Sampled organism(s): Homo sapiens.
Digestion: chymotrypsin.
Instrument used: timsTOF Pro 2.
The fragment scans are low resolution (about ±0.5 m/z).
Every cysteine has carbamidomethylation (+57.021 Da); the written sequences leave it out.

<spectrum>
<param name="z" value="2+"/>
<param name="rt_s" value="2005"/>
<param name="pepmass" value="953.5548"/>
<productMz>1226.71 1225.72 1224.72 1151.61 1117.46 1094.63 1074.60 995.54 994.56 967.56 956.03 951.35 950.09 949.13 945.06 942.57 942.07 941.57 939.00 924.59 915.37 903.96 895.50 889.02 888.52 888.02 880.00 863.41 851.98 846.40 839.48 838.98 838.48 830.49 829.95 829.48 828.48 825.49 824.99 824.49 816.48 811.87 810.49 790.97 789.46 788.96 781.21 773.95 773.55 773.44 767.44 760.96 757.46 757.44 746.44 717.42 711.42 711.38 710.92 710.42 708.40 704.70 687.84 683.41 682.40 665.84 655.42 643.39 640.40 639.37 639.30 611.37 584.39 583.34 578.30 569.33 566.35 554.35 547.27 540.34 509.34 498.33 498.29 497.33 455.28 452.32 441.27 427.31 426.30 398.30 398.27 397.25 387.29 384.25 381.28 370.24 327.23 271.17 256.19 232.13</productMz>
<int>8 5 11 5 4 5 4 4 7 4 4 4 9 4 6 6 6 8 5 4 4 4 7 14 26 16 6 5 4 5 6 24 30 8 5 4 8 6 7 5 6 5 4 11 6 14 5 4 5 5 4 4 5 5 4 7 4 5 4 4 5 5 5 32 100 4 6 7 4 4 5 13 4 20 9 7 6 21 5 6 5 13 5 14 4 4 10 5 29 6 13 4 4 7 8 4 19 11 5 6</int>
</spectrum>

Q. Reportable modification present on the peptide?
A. No, there is none to report.

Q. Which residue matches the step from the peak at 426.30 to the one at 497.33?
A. Difference 71.03, in line with alanine (A) (residue mass 71.04).

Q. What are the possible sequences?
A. ALAAVAGGAPSVGIKAANGVVL
Match probability: 98%
Next best: none

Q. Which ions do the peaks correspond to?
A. b(3) at 256.19, b(4) at 327.23, y(4) at 387.29, a(5) at 398.27, b(5) at 426.30, b(5) iso1 at 427.31, b(6) at 497.33, b(6) iso1 at 498.29, b(7) at 554.35, a(8) at 583.34, b(8) at 611.37, y(7) at 643.39, b(9) at 682.40, b(9) iso1 at 683.41, b(19)(2+) at 788.96, a(11) or b(20)(2+) at 838.48, b(21)(2+) at 888.02, y(10)-NH3 at 924.59, y(10) at 941.57, y(13) at 1224.72, y(13) iso1 at 1225.72

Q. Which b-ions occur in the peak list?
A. b3, b4, b5, b6, b7, b8, b9, b19 and b21.